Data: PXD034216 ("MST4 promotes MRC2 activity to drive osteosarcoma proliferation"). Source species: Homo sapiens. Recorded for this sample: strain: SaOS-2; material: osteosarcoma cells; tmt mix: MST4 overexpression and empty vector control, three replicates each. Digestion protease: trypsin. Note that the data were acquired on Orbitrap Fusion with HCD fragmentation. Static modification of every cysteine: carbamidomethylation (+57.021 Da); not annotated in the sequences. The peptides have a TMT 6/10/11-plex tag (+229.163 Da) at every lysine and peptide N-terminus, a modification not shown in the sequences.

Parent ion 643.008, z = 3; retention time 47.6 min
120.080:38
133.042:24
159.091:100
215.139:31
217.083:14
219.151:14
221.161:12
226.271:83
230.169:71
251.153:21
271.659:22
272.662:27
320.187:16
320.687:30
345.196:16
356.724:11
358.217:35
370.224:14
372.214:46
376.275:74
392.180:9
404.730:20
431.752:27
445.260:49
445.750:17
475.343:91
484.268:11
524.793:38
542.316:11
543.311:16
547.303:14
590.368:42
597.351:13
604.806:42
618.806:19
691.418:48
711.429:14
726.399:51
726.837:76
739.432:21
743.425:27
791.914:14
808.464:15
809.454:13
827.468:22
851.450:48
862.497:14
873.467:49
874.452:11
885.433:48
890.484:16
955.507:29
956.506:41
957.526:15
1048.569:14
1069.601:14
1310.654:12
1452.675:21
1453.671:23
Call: DRLEFWCTDVK (prob. 0.99)
Elemental formula: C81[13C]8H137N19[15N]2O24S
Monoisotopic mass: 1926.0075 Da
Intensity explained: 56%
Bonds covered: 9 of 10
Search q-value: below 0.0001
Protein: 26S proteasome non-ATPase regulatory subunit 13 (PSMD13, Q9UNM6)
Protein's organism: Homo sapiens
Observed mass: 1926.002 Da
Fragment annotation:
  159.091 immonium W
  475.343 y2
  726.837 b9^2
  376.275 y1
  230.169 cleaved tag
  726.399 b4-NH3
  873.467 b5-NH3
  691.418 y4
  851.450 y5
  372.214 b4^2
  590.368 y3
  120.080 immonium F
  743.425 b4
  133.042 immonium C(cam)
  1453.671 b9 M+1
  251.153 b2^2
  1452.675 b9
  618.806 b7^2
  445.750 b5^2
  345.196 b1
  890.484 b5
  791.914 y10^2
  862.497 a5
  217.083 int. TD
  597.351 b3-NH3
  484.268 b2-NH3